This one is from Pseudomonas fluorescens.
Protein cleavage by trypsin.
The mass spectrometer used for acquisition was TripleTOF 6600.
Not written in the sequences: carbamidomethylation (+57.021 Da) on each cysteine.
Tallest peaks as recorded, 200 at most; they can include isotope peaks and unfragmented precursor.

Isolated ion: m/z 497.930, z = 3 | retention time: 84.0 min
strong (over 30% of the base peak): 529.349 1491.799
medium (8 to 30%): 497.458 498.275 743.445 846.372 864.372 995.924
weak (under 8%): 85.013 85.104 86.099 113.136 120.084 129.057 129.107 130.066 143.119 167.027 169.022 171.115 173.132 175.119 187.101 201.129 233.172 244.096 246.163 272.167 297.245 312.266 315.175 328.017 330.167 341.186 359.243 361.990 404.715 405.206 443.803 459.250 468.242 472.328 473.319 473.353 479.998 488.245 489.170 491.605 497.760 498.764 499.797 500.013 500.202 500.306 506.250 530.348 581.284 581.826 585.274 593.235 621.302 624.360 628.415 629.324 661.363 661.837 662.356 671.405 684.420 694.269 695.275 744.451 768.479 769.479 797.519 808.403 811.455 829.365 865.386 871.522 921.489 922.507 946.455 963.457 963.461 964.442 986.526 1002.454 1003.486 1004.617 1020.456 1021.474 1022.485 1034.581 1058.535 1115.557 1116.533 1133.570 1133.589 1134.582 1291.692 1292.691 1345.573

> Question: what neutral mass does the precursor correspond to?
Result 1490.768 Da; calc: (m/z − 1.00728) × 3.

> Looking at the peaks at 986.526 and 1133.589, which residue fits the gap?
Gap: 147.063 | Match: phenylalanine (F) | Residue mass: 147.068

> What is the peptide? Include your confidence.
GLTSFDQDVGLLAR
Confidence: 99%

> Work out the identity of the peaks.
529.349 y5
864.372 b8
846.372 b8-H2O
743.445 y7
359.243 y3
628.415 y6
1020.456 b10
143.119 a2
86.099 L/I immonium
472.328 y4
963.457 b9
175.119 y1
986.526 y9
1133.570 b11
530.348 y5+i
120.084 F immonium
1115.557 b11-H2O
272.167 b3
1133.589 y10
1002.454 b10-H2O
171.115 b2
621.302 b6
341.186 b4-H2O
488.245 b5-H2O
1134.582 b11+i
1116.533 b11-NH3
744.451 y7+i

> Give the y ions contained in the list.
y1, y3, y4, y5, y6, y7, y9 and y10.

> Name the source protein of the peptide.
Outer membrane protein assembly factor BamD (bamD_2, A0A5E7RLQ9), residues 112 to 125; number of other genes with the same peptide: 5.

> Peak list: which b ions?
b2, b3, b6, b8, b9, b10 and b11.

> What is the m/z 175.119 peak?
The annotation at m/z 175.119 is y1, which stands for the last residue (R), charge 1+.